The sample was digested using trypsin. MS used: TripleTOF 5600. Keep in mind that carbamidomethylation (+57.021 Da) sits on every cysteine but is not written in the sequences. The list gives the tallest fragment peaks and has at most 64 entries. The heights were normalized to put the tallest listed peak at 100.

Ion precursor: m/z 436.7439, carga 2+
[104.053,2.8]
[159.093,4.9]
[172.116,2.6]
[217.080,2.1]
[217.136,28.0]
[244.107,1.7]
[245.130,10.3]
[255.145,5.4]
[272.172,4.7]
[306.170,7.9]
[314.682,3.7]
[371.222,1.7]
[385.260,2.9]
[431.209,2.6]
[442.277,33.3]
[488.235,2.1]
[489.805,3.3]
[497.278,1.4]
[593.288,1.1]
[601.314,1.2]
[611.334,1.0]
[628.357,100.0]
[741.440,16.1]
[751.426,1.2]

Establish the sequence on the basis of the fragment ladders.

A precursor at m/z 436.7439 with charge 2+ means a neutral mass of 871.473 Da.

y series from the C-terminal end, starting value H2O + H+ (19.018):
y2 272.172: +253.154 = a gap that could be P + R
y3 385.260: +113.088 = L/I
y4 442.277: +57.017 = G
y5 628.357: +186.080 = W
y6 741.440: +113.083 = L/I
Subtract the last y ion from the whole peptide (MH+): 131.04 = M

b ladder, read from the N-terminal end, beginning with a proton (1.007):
b2 245.130: +244.123 = a gap that could be F + P, or L/I + M
b3 431.209: +186.079 = W
b4 488.235: +57.026 = G
b5 601.314: +113.079 = L/I
Last b -> MH+ - H2O (whole peptide): 253.16 = a gap that could be P + R

That gives MLWGL[253.154 Da]; these steps do not settle the rest. L is written for L/I.

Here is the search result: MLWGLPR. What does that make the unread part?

PR accounts for the 253.154 gap (calc. 253.154).
Total: 871.474 Da calculated, 871.473 Da from the precursor.

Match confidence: near certain
Peak assignments: 104.053 imm. M | 159.093 imm. W | 217.136 a2 | 244.107 int. WG | 245.130 b2 | 255.145 y2-NH3 | 272.172 y2 | 306.170 y5-NH3++ | 314.682 y5++ | 371.222 y6++ | 385.260 y3 | 431.209 b3 | 442.277 y4 | 488.235 b4 | 601.314 b5 | 611.334 y5-NH3 | 628.357 y5 | 741.440 y6